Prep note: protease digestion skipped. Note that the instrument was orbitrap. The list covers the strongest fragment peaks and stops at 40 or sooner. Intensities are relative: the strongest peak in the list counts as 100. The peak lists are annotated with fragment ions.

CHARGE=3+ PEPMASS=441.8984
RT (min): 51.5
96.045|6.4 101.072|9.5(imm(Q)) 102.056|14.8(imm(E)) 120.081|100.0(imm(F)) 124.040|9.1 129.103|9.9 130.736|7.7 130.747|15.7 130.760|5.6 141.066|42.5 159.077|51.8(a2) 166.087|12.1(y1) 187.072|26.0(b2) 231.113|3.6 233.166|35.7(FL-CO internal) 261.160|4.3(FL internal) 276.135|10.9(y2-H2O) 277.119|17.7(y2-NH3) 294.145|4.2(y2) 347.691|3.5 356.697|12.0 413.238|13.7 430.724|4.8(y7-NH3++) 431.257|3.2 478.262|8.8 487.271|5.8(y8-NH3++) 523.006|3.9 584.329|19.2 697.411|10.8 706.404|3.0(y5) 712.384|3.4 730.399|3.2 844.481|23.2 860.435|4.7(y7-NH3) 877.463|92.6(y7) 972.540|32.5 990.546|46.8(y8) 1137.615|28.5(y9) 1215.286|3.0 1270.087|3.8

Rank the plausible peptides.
{"GEFLGNRQKQF": "99%"}

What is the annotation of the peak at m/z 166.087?
Ion: y1. m/z: 166.087. Corresponds to the last residue (F), charge 1+.

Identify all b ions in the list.
b2.